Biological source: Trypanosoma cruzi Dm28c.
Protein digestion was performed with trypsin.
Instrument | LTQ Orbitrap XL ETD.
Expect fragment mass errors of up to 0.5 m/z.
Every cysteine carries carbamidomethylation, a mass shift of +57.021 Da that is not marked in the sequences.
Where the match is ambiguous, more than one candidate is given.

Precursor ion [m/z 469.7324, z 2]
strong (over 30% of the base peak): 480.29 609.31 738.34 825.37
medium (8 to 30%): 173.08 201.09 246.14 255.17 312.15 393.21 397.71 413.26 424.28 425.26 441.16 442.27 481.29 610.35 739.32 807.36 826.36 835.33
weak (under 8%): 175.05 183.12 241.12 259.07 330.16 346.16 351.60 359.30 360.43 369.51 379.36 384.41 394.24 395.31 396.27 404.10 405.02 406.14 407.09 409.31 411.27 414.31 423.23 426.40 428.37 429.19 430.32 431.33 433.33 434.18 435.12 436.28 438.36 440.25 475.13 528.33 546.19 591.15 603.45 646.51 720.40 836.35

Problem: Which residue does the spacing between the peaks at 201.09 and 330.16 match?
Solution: The observed gap, 129.07, agrees with the residue mass of glutamate (E), 129.04.

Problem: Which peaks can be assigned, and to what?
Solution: 173.08 (a2) | 175.05 (y1) | 183.12 (b2-H2O) | 201.09 (b2) | 246.14 (y2) | 312.15 (b3-H2O) | 330.16 (b3) | 393.21 (y3) | 394.24 (y3 iso1) | 413.26 (y7++) | 441.16 (b4-H2O) | 480.29 (y4) | 481.29 (y4 iso1) | 528.33 (b5-H2O) | 546.19 (b5) | 609.31 (y5) | 610.35 (y5 iso1) | 720.40 (y6-H2O) | 738.34 (y6) | 739.32 (y6 iso1) | 807.36 (y7-H2O) | 825.37 (y7) | 826.36 (y7 iso1)

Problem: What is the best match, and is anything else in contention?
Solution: LSEESFAR
Reliability: confident

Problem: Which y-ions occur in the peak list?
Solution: y1, y2, y3, y4, y5, y6 and y7.

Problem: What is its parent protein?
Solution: Phosphoenolpyruvate carboxykinase (ATP), glycosomal (PEPCK, P51058), residues 69 to 76; it is shared, with other genes numbering 13.

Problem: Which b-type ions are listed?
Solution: b2, b3 and b5.